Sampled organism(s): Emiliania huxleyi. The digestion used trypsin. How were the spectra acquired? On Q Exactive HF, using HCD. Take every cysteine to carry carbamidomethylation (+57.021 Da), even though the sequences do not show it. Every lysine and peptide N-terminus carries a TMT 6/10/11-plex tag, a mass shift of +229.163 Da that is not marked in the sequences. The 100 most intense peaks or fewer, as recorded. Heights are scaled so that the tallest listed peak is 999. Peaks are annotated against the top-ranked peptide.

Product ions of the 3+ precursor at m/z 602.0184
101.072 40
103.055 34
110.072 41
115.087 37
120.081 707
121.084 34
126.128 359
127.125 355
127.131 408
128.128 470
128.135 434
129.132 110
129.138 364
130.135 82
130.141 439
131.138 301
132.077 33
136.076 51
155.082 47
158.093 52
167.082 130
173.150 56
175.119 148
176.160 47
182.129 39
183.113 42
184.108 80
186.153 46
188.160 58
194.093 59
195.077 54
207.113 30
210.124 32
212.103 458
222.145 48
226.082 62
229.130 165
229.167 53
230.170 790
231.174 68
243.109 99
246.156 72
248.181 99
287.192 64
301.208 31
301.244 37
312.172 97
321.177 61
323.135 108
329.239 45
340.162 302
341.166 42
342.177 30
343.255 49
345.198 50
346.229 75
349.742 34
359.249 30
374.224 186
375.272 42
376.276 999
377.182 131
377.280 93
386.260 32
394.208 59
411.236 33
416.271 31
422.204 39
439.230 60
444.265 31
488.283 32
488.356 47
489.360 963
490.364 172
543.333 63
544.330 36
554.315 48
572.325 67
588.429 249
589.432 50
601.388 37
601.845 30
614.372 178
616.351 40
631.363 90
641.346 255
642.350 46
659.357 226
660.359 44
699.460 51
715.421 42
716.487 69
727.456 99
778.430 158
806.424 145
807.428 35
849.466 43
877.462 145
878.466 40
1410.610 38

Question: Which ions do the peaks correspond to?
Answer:
m/z 376.276: y1 +K
m/z 489.360: y2 +I
m/z 588.429: y3 +V
m/z 716.487: y4 +Q
m/z 287.192: b1 +G
m/z 374.224: b2 +S
m/z 572.325: b4 +PT
m/z 659.357: b5 +S
m/z 806.424: b6 +F
m/z 877.462: b7 +A
m/z 359.249: y1-NH3
m/z 699.460: y4-NH3
m/z 554.315: b4-H2O
m/z 641.346: b5-H2O
m/z 346.229: a2
m/z 544.330: a4
m/z 631.363: a5
m/z 778.430: a6
m/z 849.466: a7
m/z 184.108: int. PN-CO
m/z 212.103: int. PN
m/z 243.109: int. NQ
m/z 340.162: int. PNQ
m/z 342.177: int. NQV
m/z 439.230: int. PNQV
m/z 101.072: imm(Q)
m/z 120.081: imm(F)
m/z 230.170: cleaved tag
m/z 126.128: reporter
m/z 127.125: reporter
m/z 127.131: reporter
m/z 128.128: reporter
m/z 128.135: reporter
m/z 129.132: reporter
m/z 129.138: reporter
m/z 130.135: reporter
m/z 130.141: reporter
m/z 131.138: reporter
m/z 121.084: imm(F)+i
m/z 231.174: cleaved tag+i
m/z 341.166: int. PNQ+i
m/z 377.280: y1+i
m/z 490.364: y2+i
m/z 589.432: y3+i
m/z 642.350: b5-H2O+i
m/z 660.359: b5+i
m/z 807.428: b6+i
m/z 878.466: b7+i

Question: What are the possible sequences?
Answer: GSPTSFAPNQVIK (confidence 99%)

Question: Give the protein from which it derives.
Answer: peptidylprolyl isomerase (FKB-4, R1B618), residues 86 to 98 (shared; other genes: 1).

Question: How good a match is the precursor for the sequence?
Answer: Theory gives m/z 602.0172; the error is then +2.1 ppm.